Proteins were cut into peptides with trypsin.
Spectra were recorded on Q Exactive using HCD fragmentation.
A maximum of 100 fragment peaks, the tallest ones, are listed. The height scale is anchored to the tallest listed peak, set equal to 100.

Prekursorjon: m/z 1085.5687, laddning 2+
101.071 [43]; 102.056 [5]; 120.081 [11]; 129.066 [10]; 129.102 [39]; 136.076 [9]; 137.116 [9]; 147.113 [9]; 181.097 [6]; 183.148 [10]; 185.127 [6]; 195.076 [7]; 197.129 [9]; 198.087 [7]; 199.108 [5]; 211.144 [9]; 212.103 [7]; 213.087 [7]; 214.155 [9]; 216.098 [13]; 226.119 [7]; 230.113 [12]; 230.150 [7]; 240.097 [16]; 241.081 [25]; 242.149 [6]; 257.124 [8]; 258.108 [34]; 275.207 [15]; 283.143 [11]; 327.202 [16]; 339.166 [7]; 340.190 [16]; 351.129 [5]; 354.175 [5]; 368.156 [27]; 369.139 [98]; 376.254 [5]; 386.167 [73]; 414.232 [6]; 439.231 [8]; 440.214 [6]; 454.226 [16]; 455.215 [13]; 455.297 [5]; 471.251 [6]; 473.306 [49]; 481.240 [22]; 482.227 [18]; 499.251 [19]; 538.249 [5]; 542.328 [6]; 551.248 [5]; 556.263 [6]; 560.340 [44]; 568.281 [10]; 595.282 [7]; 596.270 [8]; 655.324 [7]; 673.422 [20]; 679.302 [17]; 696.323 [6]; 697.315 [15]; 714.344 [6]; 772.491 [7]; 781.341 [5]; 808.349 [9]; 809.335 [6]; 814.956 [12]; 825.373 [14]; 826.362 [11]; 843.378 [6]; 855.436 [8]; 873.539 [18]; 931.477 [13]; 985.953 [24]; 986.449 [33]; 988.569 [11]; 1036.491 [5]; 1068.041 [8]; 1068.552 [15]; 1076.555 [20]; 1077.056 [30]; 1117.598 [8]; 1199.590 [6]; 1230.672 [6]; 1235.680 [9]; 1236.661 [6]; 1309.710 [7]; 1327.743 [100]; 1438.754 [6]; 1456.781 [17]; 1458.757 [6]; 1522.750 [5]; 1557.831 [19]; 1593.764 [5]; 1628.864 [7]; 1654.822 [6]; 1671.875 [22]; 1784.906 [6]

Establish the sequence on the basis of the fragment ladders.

The precursor ion at m/z 1085.5687 carries charge 2+, so its neutral mass is 2169.123 Da.

Take water plus a proton (19.018) as the start and read the y series from the C-terminus:
y1 147.113: +128.095 = K
y2 275.207: +128.094 = K
y3 376.254: +101.047 = T
y4 473.306: +97.052 = P
y5 560.340: +87.034 = S
y6 673.422: +113.082 = L/I
y7 772.491: +99.069 = V
y8 873.539: +101.048 = T
y9 988.569: +115.030 = D
y10 1117.598: +129.029 = E
y12 1327.743: +210.145 = a gap that may be L/I + P (this step gives no order)
y13 1456.781: +129.038 = E
y14 1557.831: +101.050 = T
y15 1671.875: +114.044 = N
What is left from the last y ion to MH+: 498.26 = unidentified residues

b series, reading in from the N-terminus, initial value a proton (1.007):
b2 258.108: +257.101 = a gap that may be A + W, or C(+57.02) + P, or E + Q (this step gives no order)
b3 386.167: +128.059 = Q
b4 499.251: +113.084 = L/I
b6 714.344: +215.093 = a gap that may be N + T, or Q + S (this step gives no order)
b7 843.378: +129.034 = E

Partial sequence: <gap 257.101>QLNTE<gap 210.145>EDTVLSPTKK. L stands for leucine or isoleucine, which have the same mass.

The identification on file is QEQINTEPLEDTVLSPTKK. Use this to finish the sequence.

Gap 257.101 -> QE (257.101)
Gap 210.145 -> PL (210.137)
Whole peptide: calculated 2169.116 Da, measured 2169.123.

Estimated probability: 99%
What each peak is: 101.071 is a1; 102.056 is immonium E; 129.102 is y1-H2O; 147.113 is y1; 181.097 is internal-PT-H2O; 183.148 is internal-PL-CO; 198.087 is internal-NT-H2O; 199.108 is internal-PT; 211.144 is internal-PL; 214.155 is internal-QI-CO; 216.098 is internal-NT; 230.113 is a2; 230.150 is internal-TK; 240.097 is b2-H2O; 241.081 is b2-NH3; 242.149 is internal-QI; 258.108 is b2; 275.207 is y2; 327.202 is internal-PTK; 368.156 is b3-H2O; 369.139 is b3-NH3; 376.254 is y3; 386.167 is b3; 414.232 is internal-SPTK; 455.215 is internal-PLED; 455.297 is y4-H2O; 473.306 is y4; 481.240 is b4-H2O; 482.227 is b4-NH3; 499.251 is b4; 542.328 is y5-H2O; 556.263 is internal-PLEDT; 560.340 is y5; 595.282 is b5-H2O; 596.270 is b5-NH3; 655.324 is internal-PLEDTV; 673.422 is y6; 696.323 is b6-H2O; 697.315 is b6-NH3; 714.344 is b6; 772.491 is y7; 825.373 is b7-H2O; 826.362 is b7-NH3; 843.378 is b7; 873.539 is y8; 988.569 is y9; 1036.491 is b9-NH3; 1076.555 is prec-H2O++; 1077.056 is prec-NH3++; 1117.598 is y10; 1327.743 is y12; 1456.781 is y13; 1557.831 is y14; 1593.764 is b14-NH3; 1671.875 is y15